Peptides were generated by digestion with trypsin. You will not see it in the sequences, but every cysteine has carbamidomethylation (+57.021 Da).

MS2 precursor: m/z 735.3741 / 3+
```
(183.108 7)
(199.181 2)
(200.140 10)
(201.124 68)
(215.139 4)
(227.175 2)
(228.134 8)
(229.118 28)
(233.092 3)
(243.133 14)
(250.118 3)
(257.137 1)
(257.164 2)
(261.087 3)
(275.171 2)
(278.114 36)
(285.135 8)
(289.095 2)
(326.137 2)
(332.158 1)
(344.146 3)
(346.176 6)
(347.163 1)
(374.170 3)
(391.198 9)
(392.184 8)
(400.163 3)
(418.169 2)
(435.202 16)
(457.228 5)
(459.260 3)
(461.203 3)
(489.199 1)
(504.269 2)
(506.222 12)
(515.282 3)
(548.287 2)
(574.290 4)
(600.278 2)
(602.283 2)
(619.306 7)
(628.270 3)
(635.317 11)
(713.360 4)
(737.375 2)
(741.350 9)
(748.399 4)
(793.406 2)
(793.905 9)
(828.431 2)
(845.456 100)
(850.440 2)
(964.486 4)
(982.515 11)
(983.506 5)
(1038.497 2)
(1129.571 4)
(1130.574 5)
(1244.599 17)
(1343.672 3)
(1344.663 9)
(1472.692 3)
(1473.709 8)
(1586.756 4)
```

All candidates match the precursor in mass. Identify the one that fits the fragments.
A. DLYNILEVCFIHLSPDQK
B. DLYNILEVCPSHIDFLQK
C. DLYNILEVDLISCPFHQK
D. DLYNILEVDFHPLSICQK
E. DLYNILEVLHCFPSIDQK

D; DLYNILEVDFHPLSICQK.

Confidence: confident, 99%
Peak annotations: IL-CO internal at 199.181, NI-CO internal at 200.140, a2 at 201.124, LE-CO internal at 215.139, IL internal at 227.175, NI internal at 228.134, b2 at 229.118, LE internal at 243.133, YN-CO internal at 250.118, FH-CO internal at 257.137, y2 at 275.171, YN internal at 278.114, FH internal at 285.135, CQ internal at 289.095, EVD-H2O internal at 326.137, EVD internal at 344.146, b3-H2O at 374.170, LYN internal at 391.198, b3 at 392.184, DFH internal at 400.163, y3-NH3 at 418.169, y3 at 435.202, LEVD internal at 457.228, b4-NH3 at 489.199, b4 at 506.222, y4 at 548.287, b5-NH3 at 602.283, b5 at 619.306, y5 at 635.317, y6 at 748.399, y13++ at 793.406, y7-NH3 at 828.431, y7 at 845.456, y8-H2O at 964.486, y8 at 982.515, y9 at 1129.571, y9 M+1 at 1130.574, y10 at 1244.599, y11 at 1343.672